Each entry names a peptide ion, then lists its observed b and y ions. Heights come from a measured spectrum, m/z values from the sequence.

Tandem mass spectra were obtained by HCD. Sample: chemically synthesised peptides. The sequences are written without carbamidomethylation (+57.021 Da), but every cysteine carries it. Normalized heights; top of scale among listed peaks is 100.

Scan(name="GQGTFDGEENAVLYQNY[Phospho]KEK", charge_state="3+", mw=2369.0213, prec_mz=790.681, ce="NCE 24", msms={186.087: (38, "b2"), 243.109: (8, "b3"), 344.156: (10, "b4"), 404.250: (1, "y3"), 491.225: (2, "b5"), 526.726: (2, "y7^2+"), 583.268: (7, "y8^2+"), 606.252: (2, "b6"), 632.802: (1, "y9^2+"), 668.321: (1, "y10^2+"), 725.342: (1, "y11^2+"), 789.864: (4, "y12^2+"), 854.385: (1, "y13^2+"), 882.896: (30, "y14^2+"), 940.409: (37, "y15^2+"), 1013.943: (52, "y16^2+"), 1052.445: (10, "y7"), 1064.467: (19, "y17^2+"), 1092.978: (100, "y18^2+"), 1165.529: (11, "y8"), 1264.597: (4, "y9")})

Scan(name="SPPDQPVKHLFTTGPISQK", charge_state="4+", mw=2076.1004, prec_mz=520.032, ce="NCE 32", msms={147.113: (20, "y1"), 185.092: (100, "b2"), 275.171: (12, "y2"), 286.674: (73, "y5^2+"), 315.184: (20, "y6^2+"), 362.203: (92, "y3"), 365.708: (8, "y7^2+"), 397.172: (8, "b4"), 475.287: (43, "y4"), 489.766: (2, "y9^2+"), 493.756: (8, "b9^2+"), 518.300: (15, "y14^3+"), 525.230: (18, "b5"), 550.298: (15, "b10^2+"), 572.340: (85, "y5"), 614.838: (18, "y11^2+"), 623.833: (15, "b11^2+"), 629.362: (100, "y6"), 631.679: (58, "y17^3+"), 664.030: (8, "y18^3+"), 678.885: (15, "y12^2+"), 728.420: (2, "y13^2+"), 730.409: (70, "y7"), 753.391: (12, "b14^2+"), 776.946: (43, "y14^2+"), 831.457: (62, "y8"), 898.489: (12, "y16^2+"), 978.525: (30, "y9"), 1091.609: (12, "y10"), 1228.668: (8, "y11")})

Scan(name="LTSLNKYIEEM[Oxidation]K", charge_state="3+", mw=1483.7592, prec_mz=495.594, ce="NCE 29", msms={147.113: (30, "y1"), 215.139: (47, "b2"), 294.148: (30, "y2"), 302.171: (4, "b3"), 333.162: (4, "y5^2+"), 414.694: (3, "y6^2+"), 423.191: (21, "y3"), 478.742: (4, "y7^2+"), 535.763: (46, "y8^2+"), 552.233: (100, "y4"), 592.305: (15, "y9^2+"), 635.821: (18, "y10^2+"), 657.393: (9, "b6"), 665.317: (61, "y5"), 686.345: (24, "y11^2+"), 820.456: (21, "b7"), 828.381: (73, "y6"), 1070.519: (16, "y8")})

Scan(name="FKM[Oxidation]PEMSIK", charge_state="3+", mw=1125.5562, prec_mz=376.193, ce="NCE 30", msms={147.113: (100, "y1"), 212.107: (5, "b3^2+"), 260.197: (31, "y2"), 276.171: (48, "b2"), 325.154: (10, "b5^2+"), 347.229: (58, "y3"), 352.686: (8, "y6^2+"), 423.206: (21, "b3"), 426.204: (2, "y7^2+"), 478.269: (51, "y4"), 490.251: (34, "y8^2+"), 520.259: (2, "b4"), 607.312: (12, "y5"), 649.301: (5, "b5"), 704.365: (42, "y6"), 851.400: (11, "y7")})

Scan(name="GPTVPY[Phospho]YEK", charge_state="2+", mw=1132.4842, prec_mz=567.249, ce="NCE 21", msms={147.113: (1, "y1"), 155.081: (2, "b2"), 256.129: (10, "b3"), 355.198: (24, "b4"), 390.154: (4, "y5^2+"), 538.739: (2, "y8^2+"), 682.248: (1, "y4"), 779.301: (100, "y5"), 878.370: (9, "y6"), 979.417: (5, "y7")})